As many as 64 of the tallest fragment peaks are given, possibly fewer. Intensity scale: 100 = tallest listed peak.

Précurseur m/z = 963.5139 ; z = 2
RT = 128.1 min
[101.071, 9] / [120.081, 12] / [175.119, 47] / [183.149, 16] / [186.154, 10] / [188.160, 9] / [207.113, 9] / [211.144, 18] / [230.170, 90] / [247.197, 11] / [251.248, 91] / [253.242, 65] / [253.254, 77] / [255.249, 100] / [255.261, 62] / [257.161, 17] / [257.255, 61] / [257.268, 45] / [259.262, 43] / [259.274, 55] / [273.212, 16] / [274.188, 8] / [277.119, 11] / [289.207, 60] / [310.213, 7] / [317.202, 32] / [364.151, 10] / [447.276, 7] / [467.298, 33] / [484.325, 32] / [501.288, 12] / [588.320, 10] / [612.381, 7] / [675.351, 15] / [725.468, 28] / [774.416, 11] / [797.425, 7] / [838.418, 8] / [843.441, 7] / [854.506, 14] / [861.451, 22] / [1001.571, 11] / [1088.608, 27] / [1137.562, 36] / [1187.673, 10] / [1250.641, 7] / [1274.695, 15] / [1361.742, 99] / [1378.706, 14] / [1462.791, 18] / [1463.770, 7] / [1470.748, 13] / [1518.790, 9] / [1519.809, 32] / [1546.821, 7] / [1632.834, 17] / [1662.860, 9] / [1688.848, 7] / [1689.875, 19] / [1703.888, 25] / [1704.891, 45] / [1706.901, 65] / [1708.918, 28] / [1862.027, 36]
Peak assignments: 175.12 (y1 +R) | 274.19 (y2 +V) | 484.33 (y4 +PI) | 612.38 (y5 +Q) | 725.47 (y6 +L) | 854.51 (y7 +E) | 1001.57 (y8 +F) | 501.29 (y8^2) | 1088.61 (y9 +S) | 1187.67 (y10 +V) | 1361.74 (y12 +SS) | 1462.79 (y13 +T) | 317.20 (b1 +[TMT6plex]-S) | 838.42 (b6) | 257.16 (y2-NH3) | 467.30 (y4-NH3) | 588.32 (b4-CH4SO) | 675.35 (b5-CH4SO) | 774.42 (b6-CH4SO) | 861.45 (b7-CH4SO) | 1137.56 (b9-CH4SO) | 1250.64 (b10-CH4SO) | 1378.71 (b11-CH4SO) | 289.21 (a1) | 310.21 (int PIV) | 364.15 (int SFE) | 101.07 (immonium Q) | 120.08 (immonium F) | 230.17 (cleaved tag)
Putative peptide: [TMT6plex]-SM[Oxidation]TSSVSFELQPIVR 99%
Modifications: a TMT 6/10/11-plex tag on the N-terminus and oxidation on M2
Precursor neutral mass: 1925.013 Da
Residues the ladder does not order: P12-I13

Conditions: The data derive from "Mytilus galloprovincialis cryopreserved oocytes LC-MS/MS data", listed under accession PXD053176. The biological source of the sample is Mytilus galloprovincialis. Conditions of this sample: material: oocytes; multiplexed conditions: seawater control, DMSO 1.5 M, ethylene glycol 1.5 M, each cryoprotectant with flash freezing or monitored slow freezing; fraction: 5. Digestion was done with trypsin. Run on LTQ Orbitrap Elite.